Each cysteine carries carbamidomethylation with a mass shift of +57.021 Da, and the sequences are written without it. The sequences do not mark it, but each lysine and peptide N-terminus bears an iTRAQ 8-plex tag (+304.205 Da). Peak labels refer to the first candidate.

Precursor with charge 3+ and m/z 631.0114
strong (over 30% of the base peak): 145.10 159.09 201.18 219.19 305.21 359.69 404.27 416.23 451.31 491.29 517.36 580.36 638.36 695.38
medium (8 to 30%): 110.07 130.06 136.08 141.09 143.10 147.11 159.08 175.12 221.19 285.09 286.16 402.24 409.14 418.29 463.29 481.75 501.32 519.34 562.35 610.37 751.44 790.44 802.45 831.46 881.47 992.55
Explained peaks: 159.08 = internal TG, 159.09 = Imm-W, 305.21 = whole tag, 451.31 = y1, 463.29 = a1, 491.29 = b1, 562.35 = y2-H2O, 580.36 = y2, 610.37 = a2, 638.36 = b2, 695.38 = y3, 751.44 = b3, 881.47 = y4, 992.55 = b6-H2O
Suggested sequence: WFITGTWDEK, near certain, 99%
Calculated mass: 1890.0137 Da
Error: -0.7 ppm
Neutral mass: 1890.012 Da
Stretches of unproven order: T4-T6

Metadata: Organism of origin: Penaeus vannamei. Enzyme: trypsin. Measurements were performed with Q Exactive HF as the instrument.